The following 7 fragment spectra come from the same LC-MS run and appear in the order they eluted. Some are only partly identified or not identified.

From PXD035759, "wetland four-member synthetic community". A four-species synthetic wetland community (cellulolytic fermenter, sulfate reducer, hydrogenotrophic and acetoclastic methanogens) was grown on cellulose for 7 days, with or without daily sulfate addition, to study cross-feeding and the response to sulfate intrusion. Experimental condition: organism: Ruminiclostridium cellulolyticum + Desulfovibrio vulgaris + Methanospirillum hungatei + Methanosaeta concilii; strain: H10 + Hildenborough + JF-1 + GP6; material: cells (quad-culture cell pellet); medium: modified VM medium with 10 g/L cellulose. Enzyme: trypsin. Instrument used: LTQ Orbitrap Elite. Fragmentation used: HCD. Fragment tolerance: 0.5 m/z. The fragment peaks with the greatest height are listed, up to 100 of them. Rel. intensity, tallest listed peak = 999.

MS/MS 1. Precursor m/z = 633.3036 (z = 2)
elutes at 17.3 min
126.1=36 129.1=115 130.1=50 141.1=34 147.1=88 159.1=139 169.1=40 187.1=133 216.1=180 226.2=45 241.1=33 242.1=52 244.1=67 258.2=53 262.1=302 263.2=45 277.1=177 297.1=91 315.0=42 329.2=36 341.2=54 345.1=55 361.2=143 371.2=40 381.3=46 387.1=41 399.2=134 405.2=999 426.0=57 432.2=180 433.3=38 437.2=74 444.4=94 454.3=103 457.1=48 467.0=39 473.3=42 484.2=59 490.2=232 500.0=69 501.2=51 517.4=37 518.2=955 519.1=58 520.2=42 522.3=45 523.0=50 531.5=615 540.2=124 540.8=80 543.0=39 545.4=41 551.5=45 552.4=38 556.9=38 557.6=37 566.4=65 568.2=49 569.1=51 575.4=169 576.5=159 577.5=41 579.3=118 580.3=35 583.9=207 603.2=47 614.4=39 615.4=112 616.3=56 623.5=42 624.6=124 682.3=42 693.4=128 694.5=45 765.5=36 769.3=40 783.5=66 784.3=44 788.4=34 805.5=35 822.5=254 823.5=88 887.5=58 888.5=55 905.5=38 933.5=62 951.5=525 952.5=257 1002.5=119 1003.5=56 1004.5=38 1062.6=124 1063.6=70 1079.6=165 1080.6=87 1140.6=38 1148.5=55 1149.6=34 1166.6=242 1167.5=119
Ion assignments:
  147.1 y1
  262.1 y2
  361.2 y3
  432.2 y4
  579.3 y5
  693.4 y6
  822.5 y7
  951.5 y8
  1079.6 y9
  540.2 y9²⁺
  1166.6 y10
  583.9 y10²⁺
  187.1 b2
  444.4 b4
  905.5 b8
  129.1 y1-H2O
  244.1 y2-H2O
  805.5 y7-NH3
  933.5 y8-H2O
  1062.6 y9-NH3
  531.5 y9-H2O²⁺
  1148.5 y10-H2O
  169.1 b2-H2O
  297.1 b3-H2O
  887.5 b8-H2O
  159.1 a2
  624.6 precursor-H2O²⁺
  433.3 y4 M+1
  580.3 y5 M+1
  694.5 y6 M+1
  823.5 y7 M+1
  952.5 y8 M+1
  1063.6 y9-NH3 M+1
  1080.6 y9 M+1
  1167.5 y10 M+1
Peptide: VSQEQ[+0.9840]NFAVDK (0.85); or VSQEQN[+0.9840]FAVDK (0.15)
These differ only in where the modification sits.
Modified residues: deamidation on Q5
Intensity explained: 46%
Backbone bonds with an ion: 10 of 10

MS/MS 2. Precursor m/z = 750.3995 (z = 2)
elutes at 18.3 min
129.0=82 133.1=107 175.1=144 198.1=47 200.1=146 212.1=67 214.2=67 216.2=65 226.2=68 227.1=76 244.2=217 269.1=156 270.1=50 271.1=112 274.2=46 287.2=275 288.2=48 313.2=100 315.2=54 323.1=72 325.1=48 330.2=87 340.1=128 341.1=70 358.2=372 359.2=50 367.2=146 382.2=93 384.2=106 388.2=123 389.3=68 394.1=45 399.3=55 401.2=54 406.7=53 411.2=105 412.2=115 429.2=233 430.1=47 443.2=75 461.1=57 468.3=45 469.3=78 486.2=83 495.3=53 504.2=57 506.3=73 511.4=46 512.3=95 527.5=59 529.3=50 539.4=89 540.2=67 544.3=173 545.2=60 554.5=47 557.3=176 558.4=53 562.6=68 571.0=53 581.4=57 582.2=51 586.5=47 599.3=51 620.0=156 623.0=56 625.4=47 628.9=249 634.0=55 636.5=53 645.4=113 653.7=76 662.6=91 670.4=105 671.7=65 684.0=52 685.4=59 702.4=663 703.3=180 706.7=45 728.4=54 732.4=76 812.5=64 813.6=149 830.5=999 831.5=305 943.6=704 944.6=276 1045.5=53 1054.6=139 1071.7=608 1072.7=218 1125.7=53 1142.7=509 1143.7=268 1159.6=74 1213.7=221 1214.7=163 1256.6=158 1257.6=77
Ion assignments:
  175.1 y1
  274.2 y2
  388.2 y3
  544.3 y5
  645.4 y6
  702.4 y7
  830.5 y8
  943.6 y9
  1071.7 y10
  1142.7 y11
  1213.7 y12
  287.2 b3
  358.2 b4
  429.2 b5
  557.3 b6
  670.4 b7
  469.3 y4-H2O
  685.4 y7-NH3
  812.5 y8-H2O
  1054.6 y10-NH3
  1125.7 y11-NH3
  269.1 b3-H2O
  340.1 b4-H2O
  411.2 b5-H2O
  412.2 b5-NH3
  539.4 b6-H2O
  330.2 a4
  401.2 a5
  529.3 a6
  359.2 b4 M+1
  430.1 b5 M+1
  545.2 y5 M+1
  558.4 b6 M+1
  703.3 y7 M+1
  831.5 y8 M+1
  944.6 y9 M+1
  1072.7 y10 M+1
  1143.7 y11 M+1
  1214.7 y12 M+1
Peptide: ASQAAQIQGTGVNVR (0.99)
Modified residues: none
Intensity explained: 64%
Backbone bonds with an ion: 11 of 14

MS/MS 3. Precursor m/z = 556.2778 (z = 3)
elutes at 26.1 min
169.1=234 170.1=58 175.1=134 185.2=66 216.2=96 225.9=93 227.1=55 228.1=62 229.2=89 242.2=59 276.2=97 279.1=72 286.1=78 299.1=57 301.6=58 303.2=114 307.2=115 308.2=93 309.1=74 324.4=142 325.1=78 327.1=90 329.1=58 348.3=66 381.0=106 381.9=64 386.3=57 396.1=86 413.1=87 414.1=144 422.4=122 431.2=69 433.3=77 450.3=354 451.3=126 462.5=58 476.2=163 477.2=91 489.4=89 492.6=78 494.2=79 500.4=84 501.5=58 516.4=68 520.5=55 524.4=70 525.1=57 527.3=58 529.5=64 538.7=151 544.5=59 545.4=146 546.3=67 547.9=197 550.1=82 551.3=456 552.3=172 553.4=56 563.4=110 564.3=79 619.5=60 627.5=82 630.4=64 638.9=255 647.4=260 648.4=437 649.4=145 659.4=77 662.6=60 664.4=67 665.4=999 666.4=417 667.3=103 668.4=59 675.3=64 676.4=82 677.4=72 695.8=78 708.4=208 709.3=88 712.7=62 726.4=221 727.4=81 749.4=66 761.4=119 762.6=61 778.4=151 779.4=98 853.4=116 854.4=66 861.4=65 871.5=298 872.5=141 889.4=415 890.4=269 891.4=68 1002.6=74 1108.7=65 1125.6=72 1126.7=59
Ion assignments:
  175.1 y1
  303.2 y2
  450.3 y3
  551.3 y4
  276.2 y4²⁺
  665.4 y5
  778.4 y6
  1125.6 y9
  563.4 y9²⁺
  627.5 y10²⁺
  500.4 y13³⁺
  169.1 b2
  327.1 b4
  414.1 b5
  726.4 b8
  889.4 b9
  1002.6 b10
  286.1 y2-NH3
  433.3 y3-NH3
  647.4 y5-H2O
  648.4 y5-NH3
  761.4 y6-NH3
  396.1 b5-H2O
  225.9 b3 or y3²⁺
  451.3 y3 M+1
  552.3 y4 M+1
  649.4 y5-NH3 M+1
  666.4 y5 M+1
  727.4 b8 M+1
  762.6 y6-NH3 M+1
  779.4 y6 M+1
  890.4 b9 M+1
  1126.7 y9 M+1
Peptide: AD[-18.0106]GTSKPSYINTFQR (0.75); or ADGT[-18.0106]SKPSYINTFQR (0.10)
These differ only in where the modification sits.

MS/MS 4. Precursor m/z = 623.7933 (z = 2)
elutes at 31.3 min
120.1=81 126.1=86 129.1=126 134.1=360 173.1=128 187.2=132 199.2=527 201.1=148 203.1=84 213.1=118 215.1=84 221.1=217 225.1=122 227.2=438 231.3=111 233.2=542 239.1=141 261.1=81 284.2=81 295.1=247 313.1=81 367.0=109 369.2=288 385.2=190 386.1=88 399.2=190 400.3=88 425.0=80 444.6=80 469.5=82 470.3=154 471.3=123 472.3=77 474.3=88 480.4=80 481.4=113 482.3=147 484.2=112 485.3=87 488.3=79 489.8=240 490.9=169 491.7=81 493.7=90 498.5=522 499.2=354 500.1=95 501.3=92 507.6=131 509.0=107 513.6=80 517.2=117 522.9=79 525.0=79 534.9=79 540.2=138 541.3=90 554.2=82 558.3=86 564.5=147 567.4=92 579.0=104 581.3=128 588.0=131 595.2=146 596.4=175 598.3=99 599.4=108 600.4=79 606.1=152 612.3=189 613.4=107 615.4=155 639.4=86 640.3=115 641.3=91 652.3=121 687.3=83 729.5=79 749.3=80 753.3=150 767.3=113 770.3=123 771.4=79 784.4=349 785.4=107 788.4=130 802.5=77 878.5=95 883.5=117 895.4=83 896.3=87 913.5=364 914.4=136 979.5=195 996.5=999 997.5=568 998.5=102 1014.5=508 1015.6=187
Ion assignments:
  134.1 y1
  233.2 y2
  749.3 y7
  227.2 b2
  284.2 b3
  399.2 b4
  498.5 b5
  612.3 b6
  784.4 b8
  913.5 b9
  1014.5 b10
  215.1 y2-H2O
  480.4 b5-H2O
  996.5 b10-H2O
  199.2 a2
  470.3 a5
  785.4 b8 M+1
  914.4 b9 M+1
  997.5 b10-H2O M+1
  1015.6 b10 M+1
Peptide: LLGDVNGDETVD (0.99)
Modified residues: none
Intensity explained: 41%
Backbone bonds with an ion: 9 of 11

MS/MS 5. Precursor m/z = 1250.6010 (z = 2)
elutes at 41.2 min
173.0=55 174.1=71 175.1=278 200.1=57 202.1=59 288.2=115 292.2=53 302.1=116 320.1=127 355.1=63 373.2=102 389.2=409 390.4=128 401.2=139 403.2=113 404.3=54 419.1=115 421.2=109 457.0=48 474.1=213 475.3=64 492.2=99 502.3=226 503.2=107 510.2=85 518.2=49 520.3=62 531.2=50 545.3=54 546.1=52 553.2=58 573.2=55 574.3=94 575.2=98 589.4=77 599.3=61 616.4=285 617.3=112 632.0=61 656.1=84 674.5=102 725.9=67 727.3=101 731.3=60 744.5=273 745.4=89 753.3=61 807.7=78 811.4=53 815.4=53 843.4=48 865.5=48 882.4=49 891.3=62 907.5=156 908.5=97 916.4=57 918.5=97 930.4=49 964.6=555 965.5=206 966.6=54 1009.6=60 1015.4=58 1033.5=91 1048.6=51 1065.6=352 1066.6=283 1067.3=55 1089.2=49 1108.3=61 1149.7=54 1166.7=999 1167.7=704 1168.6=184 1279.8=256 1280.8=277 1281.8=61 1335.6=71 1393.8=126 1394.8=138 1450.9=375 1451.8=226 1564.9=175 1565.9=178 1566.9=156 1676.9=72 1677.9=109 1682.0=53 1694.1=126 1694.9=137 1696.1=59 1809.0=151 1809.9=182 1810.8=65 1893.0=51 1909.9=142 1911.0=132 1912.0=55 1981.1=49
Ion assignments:
  175.1 y1
  288.2 y2
  389.2 y3
  616.4 y5
  744.5 y6
  907.5 y7
  964.6 y8
  1065.6 y9
  1166.7 y10
  1279.8 y11
  1393.8 y12
  1450.9 y13
  725.9 y13²⁺
  1564.9 y14
  1694.1 y15
  1809.0 y16
  1909.9 y17
  1981.1 y18
  419.1 b3
  520.3 b4
  599.3 y5-NH3
  1048.6 y9-NH3
  1149.7 y10-NH3
  1676.9 y15-NH3
  1893.0 y17-NH3
  401.2 b3-H2O
  573.2 b5-H2O
  574.3 b5-NH3
  674.5 b6-H2O
  918.5 b8-H2O
  1033.5 b9-NH3
  502.3 b4-H2O or y4
  390.4 y3 M+1
  617.3 y5 M+1
  745.4 y6 M+1
  908.5 y7 M+1
  965.5 y8 M+1
  1066.6 y9 M+1
  1167.7 y10 M+1
  1394.8 y12 M+1
  1451.8 y13 M+1
  1565.9 y14 M+1
  1694.9 y15 M+1
  1809.9 y16 M+1
  1911.0 y17 M+1
Peptide: VTW[+31.9898]TATDENGNITTGYQNITIR (0.85)
Modified residues: dioxidation on W3
Intensity explained: 67%
Backbone bonds with an ion: 18 of 21

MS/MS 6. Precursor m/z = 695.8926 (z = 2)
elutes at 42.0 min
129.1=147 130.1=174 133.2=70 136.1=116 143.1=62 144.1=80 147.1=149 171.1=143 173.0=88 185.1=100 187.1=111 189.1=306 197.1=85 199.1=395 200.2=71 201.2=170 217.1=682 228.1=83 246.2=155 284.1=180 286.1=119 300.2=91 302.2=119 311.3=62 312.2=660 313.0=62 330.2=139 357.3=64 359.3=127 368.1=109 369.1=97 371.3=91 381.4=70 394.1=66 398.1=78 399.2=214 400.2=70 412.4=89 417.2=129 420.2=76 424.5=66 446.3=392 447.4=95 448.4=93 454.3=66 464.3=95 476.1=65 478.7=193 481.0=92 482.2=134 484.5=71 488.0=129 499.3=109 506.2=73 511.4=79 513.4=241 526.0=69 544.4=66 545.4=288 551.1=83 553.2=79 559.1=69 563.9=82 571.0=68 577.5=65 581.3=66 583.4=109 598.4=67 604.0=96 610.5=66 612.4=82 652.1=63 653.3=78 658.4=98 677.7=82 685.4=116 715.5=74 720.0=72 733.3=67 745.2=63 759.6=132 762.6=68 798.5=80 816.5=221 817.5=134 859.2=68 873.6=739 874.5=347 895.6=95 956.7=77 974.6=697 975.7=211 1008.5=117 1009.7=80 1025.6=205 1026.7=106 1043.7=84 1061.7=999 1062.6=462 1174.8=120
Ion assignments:
  147.1 y1
  246.2 y2
  359.3 y3
  446.3 y4
  545.4 y5
  658.4 y6
  759.6 y7
  816.5 y8
  873.6 y9
  974.6 y10
  488.0 y10²⁺
  1061.7 y11
  1174.8 y12
  217.1 b2
  330.2 b3
  417.2 b4
  733.3 b8
  129.1 y1-H2O
  130.1 y1-NH3
  228.1 y2-H2O
  798.5 y8-H2O
  956.7 y10-H2O
  1043.7 y11-H2O
  199.1 b2-H2O
  312.2 b3-H2O
  399.2 b4-H2O
  715.5 b8-H2O
  189.1 a2
  302.2 a3
  447.4 y4 M+1
  817.5 y8 M+1
  874.5 y9 M+1
  975.7 y10 M+1
  1062.6 y11 M+1
Peptide: DTLSTGGTIVSLVK (0.99)
Modified residues: none
Intensity explained: 59%
Backbone bonds with an ion: 12 of 13

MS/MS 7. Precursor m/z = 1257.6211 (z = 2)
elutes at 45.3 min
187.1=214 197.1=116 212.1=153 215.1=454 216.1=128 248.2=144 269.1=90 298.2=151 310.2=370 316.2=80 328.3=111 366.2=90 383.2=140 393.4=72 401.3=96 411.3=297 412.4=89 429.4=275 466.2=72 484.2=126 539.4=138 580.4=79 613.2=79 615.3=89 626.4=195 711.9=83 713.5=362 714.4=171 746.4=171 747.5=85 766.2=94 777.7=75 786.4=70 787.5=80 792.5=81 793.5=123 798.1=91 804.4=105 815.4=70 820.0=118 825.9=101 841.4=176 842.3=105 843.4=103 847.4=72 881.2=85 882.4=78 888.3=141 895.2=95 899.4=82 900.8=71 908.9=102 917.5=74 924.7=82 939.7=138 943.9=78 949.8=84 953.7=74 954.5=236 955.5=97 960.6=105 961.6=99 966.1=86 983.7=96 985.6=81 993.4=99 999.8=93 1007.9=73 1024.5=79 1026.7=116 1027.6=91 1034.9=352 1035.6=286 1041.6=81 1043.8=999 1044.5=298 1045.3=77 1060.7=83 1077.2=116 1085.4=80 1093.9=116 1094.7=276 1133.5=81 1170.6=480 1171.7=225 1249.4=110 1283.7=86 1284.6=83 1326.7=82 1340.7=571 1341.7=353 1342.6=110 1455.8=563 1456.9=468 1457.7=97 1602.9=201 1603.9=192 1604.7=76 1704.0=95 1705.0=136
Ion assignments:
  248.2 y2
  539.4 y4
  626.4 y5
  713.5 y6
  841.4 y7
  954.5 y8
  1170.6 y10
  1283.7 y11
  1340.7 y12
  1455.8 y13
  1602.9 y14
  1043.8 y19²⁺
  215.1 b2
  328.3 b3
  429.4 b4
  393.4 y3-H2O
  197.1 b2-H2O
  310.2 b3-H2O
  793.5 b8-H2O
  1041.6 b10-H2O
  1326.7 b13-H2O
  401.3 a4
  411.3 y3 or b4-H2O
  714.4 y6 M+1
  842.3 y7 M+1
  955.5 y8 M+1
  1171.7 y10 M+1
  1284.6 y11 M+1
  1341.7 y12 M+1
  1456.9 y13 M+1
  1603.9 y14 M+1
Peptide: ITLTPNGNTFN[+0.9840]GISELQSSQYTK (0.95)
Modified residues: deamidation on N11
Intensity explained: 51%
Backbone bonds with an ion: 14 of 22